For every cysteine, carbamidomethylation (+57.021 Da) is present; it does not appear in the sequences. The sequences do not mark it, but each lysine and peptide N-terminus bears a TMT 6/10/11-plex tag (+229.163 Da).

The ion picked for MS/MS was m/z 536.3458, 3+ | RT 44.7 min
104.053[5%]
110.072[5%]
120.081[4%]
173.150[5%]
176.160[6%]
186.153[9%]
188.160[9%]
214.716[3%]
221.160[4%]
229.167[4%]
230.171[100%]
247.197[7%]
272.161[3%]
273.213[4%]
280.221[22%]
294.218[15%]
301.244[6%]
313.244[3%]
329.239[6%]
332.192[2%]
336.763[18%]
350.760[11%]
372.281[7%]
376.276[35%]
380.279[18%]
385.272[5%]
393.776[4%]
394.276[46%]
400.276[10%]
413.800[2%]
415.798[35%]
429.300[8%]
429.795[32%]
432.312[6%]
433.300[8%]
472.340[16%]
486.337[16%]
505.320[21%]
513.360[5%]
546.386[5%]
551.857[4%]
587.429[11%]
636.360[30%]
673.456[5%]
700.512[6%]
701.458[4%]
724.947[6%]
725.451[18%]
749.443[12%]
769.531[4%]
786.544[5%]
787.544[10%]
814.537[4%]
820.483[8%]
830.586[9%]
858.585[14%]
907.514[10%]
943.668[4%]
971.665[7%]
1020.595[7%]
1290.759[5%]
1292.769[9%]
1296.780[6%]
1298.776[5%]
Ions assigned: 376.276 = y1 | 505.320 = y2 | 636.360 = y3 | 749.443 = y4 | 820.483 = y5 | 907.514 = y6 | 1020.595 = y7 | 587.429 = b1 | 294.218 = b1(2+) | 700.512 = b2 | 350.760 = b2(2+) | 787.544 = b3 | 394.276 = b3(2+) | 858.585 = b4 | 429.795 = b4(2+) | 971.665 = b5 | 486.337 = b5(2+) | 551.857 = b6(2+) | 769.531 = b3-18 | 385.272 = b3-18(2+) | 830.586 = a4 | 943.668 = a5 | 272.161 = internal LSA | 104.053 = Imm-M | 230.171 = cleaved tag
Top hit: KLSAIMEK - firm
PTMs: only the fixed ones
Elemental formula: C64[13C]12H134N13[15N]3O18S
Monoisotopic mass: 1606.0096 Da
Mass error: +3.7 ppm
Intensity explained: 58%
Backbone bonds with an ion: 7 of 7
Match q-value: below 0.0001
Observed mass: 1606.016 Da

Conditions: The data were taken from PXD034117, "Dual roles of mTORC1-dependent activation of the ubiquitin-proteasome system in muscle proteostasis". The sample comes from Mus musculus. Sample conditions: material: skeletal muscle. The sample was digested using trypsin. Data acquired on Q Exactive HF.